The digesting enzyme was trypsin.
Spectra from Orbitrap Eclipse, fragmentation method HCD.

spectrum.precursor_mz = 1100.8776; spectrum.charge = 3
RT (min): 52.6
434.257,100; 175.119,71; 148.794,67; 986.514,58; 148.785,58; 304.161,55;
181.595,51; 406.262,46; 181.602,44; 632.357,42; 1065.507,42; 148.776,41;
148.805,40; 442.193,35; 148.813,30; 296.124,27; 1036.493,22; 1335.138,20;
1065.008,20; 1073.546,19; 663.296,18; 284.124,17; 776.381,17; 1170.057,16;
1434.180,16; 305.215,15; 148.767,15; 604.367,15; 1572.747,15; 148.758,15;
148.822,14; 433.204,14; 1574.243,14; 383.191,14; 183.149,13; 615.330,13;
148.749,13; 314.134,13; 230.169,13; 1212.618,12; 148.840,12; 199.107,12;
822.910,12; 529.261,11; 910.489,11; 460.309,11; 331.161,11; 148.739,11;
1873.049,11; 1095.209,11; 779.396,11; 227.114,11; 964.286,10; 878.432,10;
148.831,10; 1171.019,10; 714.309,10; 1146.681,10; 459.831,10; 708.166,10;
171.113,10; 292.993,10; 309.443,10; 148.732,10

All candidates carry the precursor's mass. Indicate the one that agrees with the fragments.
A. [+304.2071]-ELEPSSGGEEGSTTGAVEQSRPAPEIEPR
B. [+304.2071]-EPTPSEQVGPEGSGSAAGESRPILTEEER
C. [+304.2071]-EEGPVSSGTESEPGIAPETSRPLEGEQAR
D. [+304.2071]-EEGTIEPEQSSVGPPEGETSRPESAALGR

[+304.2071]-EPTPSEQVGPEGSGSAAGESRPILTEEER, listed as B. Ion types: b and y; matched: 3 for A, 16 for B, 3 for C and 3 for D.

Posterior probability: 99%
Interpreted peaks: 171.113: PT-CO internal, 175.119: y1, 199.107: PT internal, 284.124: GPE internal, 296.124: PSE-H2O internal, 304.161: y2, 305.215: whole tag, 314.134: PSE internal, 383.191: PTPS internal, 406.262: a1, 433.204: y3, 434.257: b1, 442.193: PSEQ internal, 604.367: a3, 615.330: y10^2+, 632.357: b3, 663.296: y5, 776.381: y6, 779.396: y14^2+, 822.910: y15^2+, 986.514: y8, 1036.493: y20^2+, 1065.008: y21^2+, 1065.507: y21^2+ 13C, 1073.546: b7, 1095.209: prec-NH3^3+, 1170.057: y23-NH3^2+, 1212.618: b9-NH3, 1335.138: y26^2+, 1434.180: y28^2+